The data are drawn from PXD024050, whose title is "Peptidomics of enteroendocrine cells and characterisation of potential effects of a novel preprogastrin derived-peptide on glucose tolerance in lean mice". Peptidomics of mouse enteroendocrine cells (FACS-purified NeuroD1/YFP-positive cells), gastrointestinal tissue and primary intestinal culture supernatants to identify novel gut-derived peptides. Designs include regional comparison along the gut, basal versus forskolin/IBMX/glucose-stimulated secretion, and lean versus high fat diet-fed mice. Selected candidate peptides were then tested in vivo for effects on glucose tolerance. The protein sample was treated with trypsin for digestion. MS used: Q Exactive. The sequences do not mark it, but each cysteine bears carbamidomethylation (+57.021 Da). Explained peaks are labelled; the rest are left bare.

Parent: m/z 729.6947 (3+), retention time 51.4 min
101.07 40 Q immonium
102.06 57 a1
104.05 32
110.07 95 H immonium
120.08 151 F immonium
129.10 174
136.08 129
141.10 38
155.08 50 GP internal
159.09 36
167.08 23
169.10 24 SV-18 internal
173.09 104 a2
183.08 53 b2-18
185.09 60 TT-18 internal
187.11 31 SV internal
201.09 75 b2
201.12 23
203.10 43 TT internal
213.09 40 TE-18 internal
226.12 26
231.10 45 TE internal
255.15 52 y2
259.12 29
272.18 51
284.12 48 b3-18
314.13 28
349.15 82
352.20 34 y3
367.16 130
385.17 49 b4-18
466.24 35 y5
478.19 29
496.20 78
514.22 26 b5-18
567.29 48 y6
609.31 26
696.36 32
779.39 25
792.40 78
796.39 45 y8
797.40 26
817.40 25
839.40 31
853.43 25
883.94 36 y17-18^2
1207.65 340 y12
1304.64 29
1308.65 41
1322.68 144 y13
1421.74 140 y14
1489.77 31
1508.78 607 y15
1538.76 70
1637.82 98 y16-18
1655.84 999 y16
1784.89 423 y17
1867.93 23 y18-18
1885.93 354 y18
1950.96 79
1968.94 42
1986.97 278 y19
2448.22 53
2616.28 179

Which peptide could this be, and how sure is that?
EATTEFSVDARALTQTGGPHV, probability 0.99

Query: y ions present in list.
y2, y3, y5, y6, y8, y12, y13, y14, y15, y16, y17, y18 and y19.

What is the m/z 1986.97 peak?
The signal at m/z 1986.97 corresponds to y19, namely the last 19 residues (TTEFSVDARALTQTGGPHV), charge 1+.

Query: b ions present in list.
b2.

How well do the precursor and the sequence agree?
We calculate m/z 729.6941, so the error is +0.9 ppm.